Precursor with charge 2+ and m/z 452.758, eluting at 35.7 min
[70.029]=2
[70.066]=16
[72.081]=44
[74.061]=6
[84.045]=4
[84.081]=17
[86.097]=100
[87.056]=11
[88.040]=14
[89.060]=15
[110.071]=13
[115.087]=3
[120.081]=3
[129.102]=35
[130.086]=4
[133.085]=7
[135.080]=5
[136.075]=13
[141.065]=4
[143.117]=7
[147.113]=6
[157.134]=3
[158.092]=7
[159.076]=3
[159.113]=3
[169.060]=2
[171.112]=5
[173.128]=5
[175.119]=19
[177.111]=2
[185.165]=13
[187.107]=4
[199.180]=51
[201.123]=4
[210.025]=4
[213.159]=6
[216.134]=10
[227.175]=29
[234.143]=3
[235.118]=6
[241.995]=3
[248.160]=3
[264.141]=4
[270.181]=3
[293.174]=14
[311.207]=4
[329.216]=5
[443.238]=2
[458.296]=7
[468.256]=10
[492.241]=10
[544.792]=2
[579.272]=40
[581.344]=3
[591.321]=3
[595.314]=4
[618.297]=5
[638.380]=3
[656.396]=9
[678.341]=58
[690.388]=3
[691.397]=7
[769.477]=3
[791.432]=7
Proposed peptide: LLVSTTDR
Certainty: confident
Formula: C38H69N11O14 | Theoretical neutral mass: 903.5025 Da | Matched intensity: 56% | Observed mass: 903.501 Da | Order taken from the database: T5-D7
Peak annotations:
m/z 175.119: y1
m/z 492.241: y4
m/z 579.272: y5
m/z 678.341: y6
m/z 227.175: b2
m/z 158.092: y1-NH3
m/z 199.180: a2
m/z 159.113: int(VS-CO)
m/z 185.165: int(LV-CO)
m/z 187.107: int(VS)
m/z 213.159: int(LV)
m/z 72.081: imm V
m/z 74.061: imm T
m/z 86.097: imm L/I
m/z 88.040: imm D

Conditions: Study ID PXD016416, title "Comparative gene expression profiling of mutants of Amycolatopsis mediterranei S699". In terms of species, the sample is from Amycolatopsis mediterranei S699. Experimental condition: material: cells. Protease for the digest: trypsin. Run on Q Exactive.